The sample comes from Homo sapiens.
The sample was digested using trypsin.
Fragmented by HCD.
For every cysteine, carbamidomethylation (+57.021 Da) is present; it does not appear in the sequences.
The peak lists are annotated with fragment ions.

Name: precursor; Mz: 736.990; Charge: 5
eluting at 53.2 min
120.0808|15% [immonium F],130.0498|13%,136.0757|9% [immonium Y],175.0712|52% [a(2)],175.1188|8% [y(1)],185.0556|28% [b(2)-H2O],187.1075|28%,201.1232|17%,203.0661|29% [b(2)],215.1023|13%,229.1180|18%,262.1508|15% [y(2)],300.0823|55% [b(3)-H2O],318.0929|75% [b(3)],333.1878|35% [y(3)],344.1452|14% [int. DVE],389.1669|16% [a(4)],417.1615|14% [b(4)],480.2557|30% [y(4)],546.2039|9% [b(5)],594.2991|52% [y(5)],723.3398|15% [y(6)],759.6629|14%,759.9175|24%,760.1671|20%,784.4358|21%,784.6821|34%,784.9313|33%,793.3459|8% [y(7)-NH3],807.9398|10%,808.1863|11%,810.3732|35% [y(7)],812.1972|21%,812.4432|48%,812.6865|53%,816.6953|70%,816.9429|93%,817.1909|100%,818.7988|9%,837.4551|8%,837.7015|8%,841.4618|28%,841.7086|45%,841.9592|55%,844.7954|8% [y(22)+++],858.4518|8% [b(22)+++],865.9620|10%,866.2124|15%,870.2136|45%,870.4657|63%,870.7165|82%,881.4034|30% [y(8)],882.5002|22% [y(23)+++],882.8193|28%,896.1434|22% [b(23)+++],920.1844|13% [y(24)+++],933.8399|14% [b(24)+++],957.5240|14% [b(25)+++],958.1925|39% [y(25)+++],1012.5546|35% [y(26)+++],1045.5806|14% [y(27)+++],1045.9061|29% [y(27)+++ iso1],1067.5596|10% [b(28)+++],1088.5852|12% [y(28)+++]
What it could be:
  DSDVEVYNIIKKESNRQRVGLELIASENFASR selected as M+1 (probable, 85%)
Modified residues: none
Formula: C158H259N47O54
Protein: Serine hydroxymethyltransferase, cytosolic (SHMT1, P34896)
Protein positions: 28-59
Neutral mass: 3679.914 Da (M+1 peak)